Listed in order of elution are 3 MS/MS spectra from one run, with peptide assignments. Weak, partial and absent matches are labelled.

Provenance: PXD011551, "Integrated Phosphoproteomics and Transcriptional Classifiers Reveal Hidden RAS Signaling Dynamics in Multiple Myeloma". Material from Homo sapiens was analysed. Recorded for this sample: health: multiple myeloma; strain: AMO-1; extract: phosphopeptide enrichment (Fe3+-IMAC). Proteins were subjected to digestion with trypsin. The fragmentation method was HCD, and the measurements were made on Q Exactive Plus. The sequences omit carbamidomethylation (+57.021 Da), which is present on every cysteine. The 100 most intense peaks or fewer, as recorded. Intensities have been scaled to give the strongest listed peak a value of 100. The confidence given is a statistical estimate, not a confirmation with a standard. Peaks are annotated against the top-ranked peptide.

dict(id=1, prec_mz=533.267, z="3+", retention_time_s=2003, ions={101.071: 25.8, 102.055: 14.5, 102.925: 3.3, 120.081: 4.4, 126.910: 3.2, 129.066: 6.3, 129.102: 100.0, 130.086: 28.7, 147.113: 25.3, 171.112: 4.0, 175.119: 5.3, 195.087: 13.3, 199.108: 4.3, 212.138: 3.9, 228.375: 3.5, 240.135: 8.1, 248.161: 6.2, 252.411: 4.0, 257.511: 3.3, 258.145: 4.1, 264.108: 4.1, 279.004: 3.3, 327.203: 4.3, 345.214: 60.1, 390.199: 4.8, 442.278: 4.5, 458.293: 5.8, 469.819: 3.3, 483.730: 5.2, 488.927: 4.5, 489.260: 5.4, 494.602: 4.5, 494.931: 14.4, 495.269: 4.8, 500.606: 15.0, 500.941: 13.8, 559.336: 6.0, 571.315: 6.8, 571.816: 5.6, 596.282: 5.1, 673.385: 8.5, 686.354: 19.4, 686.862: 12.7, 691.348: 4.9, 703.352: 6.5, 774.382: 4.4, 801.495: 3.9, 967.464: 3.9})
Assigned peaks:
- y1+ +K, 147.113
- y2+ +T, 248.161
- y3+ +P, 345.214
- y4+ +L, 458.293
- y5+ +T, 559.336
- y6+ +N, 673.385
- y7+ +K, 801.495
- y1-H2O+, 129.102
- y1-NH3+, 130.086
- y3-H2O+, 327.203
- y10-H3PO4++, 571.315
- y12-H3PO4++, 686.354
- b2-H2O+, 212.138
- precursor-H3PO4+++, 500.606
- PT-CO internal, 171.112
- PT internal, 199.108
- EK-H2O internal, 240.135
- EK internal, 258.145
- immonium Q, 101.071
- immonium E, 102.055
- precursor-H3PO4+++ isotope, 500.941
- y10-H3PO4++ isotope, 571.816
Rank 1: KTET[Phospho]QEKNTLPTK (prob. 85%); or KT[Phospho]ETQEKNTLPTK (prob. 10%)
The doubt is over which residue is modified.
Elemental formula: C64H113N18O27P; Theoretical neutral mass: 1596.7760 Da; Backbone bonds with an ion: 7 of 12; Source protein: Thymosin beta-10 (TMSB10, P63313)

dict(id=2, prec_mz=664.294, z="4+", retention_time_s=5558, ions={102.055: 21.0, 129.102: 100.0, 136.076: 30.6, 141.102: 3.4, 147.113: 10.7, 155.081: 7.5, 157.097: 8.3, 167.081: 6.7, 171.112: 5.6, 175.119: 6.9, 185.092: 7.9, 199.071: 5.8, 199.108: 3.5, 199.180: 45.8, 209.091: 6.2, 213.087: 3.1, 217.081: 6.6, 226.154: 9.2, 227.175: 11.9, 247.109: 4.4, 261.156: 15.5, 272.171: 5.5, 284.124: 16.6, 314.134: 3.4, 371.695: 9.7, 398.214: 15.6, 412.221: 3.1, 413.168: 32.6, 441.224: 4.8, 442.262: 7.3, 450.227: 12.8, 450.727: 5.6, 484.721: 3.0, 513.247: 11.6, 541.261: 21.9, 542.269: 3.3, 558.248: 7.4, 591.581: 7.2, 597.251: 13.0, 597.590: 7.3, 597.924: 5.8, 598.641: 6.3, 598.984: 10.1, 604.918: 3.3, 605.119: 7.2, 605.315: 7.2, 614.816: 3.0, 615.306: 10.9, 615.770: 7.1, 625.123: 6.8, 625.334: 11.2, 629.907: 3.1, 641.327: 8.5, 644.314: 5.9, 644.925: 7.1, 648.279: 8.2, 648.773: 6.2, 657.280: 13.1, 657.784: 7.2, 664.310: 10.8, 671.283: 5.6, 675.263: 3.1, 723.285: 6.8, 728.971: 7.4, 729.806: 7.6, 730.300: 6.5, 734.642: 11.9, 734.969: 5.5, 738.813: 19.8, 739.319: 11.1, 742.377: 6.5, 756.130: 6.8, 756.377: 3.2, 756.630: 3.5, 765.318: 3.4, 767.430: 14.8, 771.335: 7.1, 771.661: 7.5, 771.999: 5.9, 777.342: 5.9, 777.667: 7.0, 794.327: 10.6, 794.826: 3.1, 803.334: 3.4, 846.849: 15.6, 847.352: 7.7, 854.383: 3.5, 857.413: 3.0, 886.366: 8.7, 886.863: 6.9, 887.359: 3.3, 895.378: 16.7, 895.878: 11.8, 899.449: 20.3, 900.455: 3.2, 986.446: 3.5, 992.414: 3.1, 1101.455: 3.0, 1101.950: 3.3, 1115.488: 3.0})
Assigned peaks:
- y1+ +K, 147.113
- y2+ +N, 261.156
- y3+ +H, 398.214
- y4+ +D, 513.247
- y5+ +K, 641.327
- y6+ +T, 742.377
- y6++, 371.695
- y7+ +D, 857.413
- y8+ +E, 986.446
- y9+ +E, 1115.488
- y9++, 558.248
- y10++ +D, 615.770
- y15+++, 629.907
- b2+ +LL, 227.175
- b7+, 767.430
- y1-H2O+, 129.102
- y8-H2O++, 484.721
- y11-H3PO4++, 657.280
- y12-H3PO4++, 738.813
- y13-H3PO4++, 803.334
- y14-H3PO4++, 846.849
- y15-H3PO4++, 895.378
- y19-H3PO4++, 1101.455
- a2+, 199.180
- PGE internal, 284.124
- EPS internal, 314.134
- KPGE internal, 412.221
- PGEE internal, 413.168
- PGEEPS internal, 597.251
- immonium E, 102.055
- immonium Y, 136.076
- y11-H3PO4++ isotope, 657.784
- y12-H3PO4++ isotope, 739.319
- y14-H3PO4++ isotope, 847.352
- y15-H3PO4++ isotope, 895.878
- y19-H3PO4++ isotope, 1101.950
Rank 1: LLKPGEEPSEYT[Phospho]DEEDTKDHNK (prob. 99%)
Elemental formula: C109H169N28O47P; Theoretical neutral mass: 2653.1433 Da; Backbone bonds with an ion: 12 of 21; Source protein: Membrane-associated progesterone receptor component 2 (PGRMC2, O15173)

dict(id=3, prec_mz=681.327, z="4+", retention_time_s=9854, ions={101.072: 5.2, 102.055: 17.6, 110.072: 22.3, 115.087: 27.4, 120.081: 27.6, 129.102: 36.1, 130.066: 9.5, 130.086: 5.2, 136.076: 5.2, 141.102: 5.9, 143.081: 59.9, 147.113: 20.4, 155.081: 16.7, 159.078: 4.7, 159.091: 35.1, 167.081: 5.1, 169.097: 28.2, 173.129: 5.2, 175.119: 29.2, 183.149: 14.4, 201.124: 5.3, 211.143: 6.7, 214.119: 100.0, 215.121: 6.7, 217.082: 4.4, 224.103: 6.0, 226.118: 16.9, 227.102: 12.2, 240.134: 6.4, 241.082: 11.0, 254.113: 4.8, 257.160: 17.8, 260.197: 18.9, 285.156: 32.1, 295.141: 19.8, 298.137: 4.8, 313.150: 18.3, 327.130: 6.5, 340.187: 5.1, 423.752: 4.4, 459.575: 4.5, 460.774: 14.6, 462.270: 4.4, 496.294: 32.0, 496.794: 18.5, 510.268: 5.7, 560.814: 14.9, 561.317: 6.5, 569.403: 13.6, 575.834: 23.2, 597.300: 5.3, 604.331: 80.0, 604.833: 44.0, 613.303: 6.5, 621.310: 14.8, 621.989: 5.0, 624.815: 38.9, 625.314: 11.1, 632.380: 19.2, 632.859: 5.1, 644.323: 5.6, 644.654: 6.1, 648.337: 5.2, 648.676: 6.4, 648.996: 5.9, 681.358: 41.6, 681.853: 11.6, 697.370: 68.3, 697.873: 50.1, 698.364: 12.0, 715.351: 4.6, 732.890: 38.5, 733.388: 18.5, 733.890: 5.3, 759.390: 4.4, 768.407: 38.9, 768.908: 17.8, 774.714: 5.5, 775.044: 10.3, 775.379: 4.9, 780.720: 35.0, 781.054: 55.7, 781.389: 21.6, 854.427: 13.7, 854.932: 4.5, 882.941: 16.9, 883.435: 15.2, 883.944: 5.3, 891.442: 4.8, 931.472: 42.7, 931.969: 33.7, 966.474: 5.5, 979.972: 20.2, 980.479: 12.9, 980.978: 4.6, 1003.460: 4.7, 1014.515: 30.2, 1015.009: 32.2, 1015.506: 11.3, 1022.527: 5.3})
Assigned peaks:
- y1+ +R, 175.119
- y9++, 460.774
- y10++ +A, 496.294
- y11++ +E, 560.814
- y12++ +S, 604.331
- y13++ +W, 697.370
- y14++ +A, 732.890
- y15++ +A, 768.407
- y17++ +GD, 854.427
- y18++ +G, 882.941
- y19++ +P, 931.472
- y19+++, 621.310
- b2+ +AA, 143.081
- b3+ +A, 214.119
- b4+ +A, 285.156
- b7+ +PGA, 510.268
- b8+ +S, 597.300
- y8-NH3++, 423.752
- y21-H3PO4++, 1014.515
- a2+, 115.087
- a4+, 257.160
- AP-CO internal, 141.102
- PG internal, 155.081
- AS internal, 159.078
- AP internal, 169.097
- PL-CO internal, 183.149
- PL internal, 211.143
- SE internal, 217.082
- APG internal, 226.118
- AAP internal, 240.134
- PGAS internal, 313.150
- PGGD internal, 327.130
- immonium E, 102.055
- immonium W, 159.091
- b3+ isotope, 215.121
- y10++ isotope, 496.794
- y11++ isotope, 561.317
- y12++ isotope, 604.833
- y13++ isotope, 697.873
- y14++ isotope, 733.388
- y14++ 2nd isotope, 733.890
- y15++ isotope, 768.908
- y17++ isotope, 854.932
- y18++ isotope, 883.435
- y18++ 2nd isotope, 883.944
- y19++ isotope, 931.969
- y21-H3PO4++ isotope, 1015.009
- y21-H3PO4++ 2nd isotope, 1015.506
Rank 1: AAAAPGASPS[Phospho]PGGDAAWSEAGPGPRPLAR (prob. 80%); or AAAAPGAS[Phospho]PSPGGDAAWSEAGPGPRPLAR (prob. 20%)
The doubt is over which residue is modified.
Source protein: DNA mismatch repair protein Msh6 (MSH6, P52701)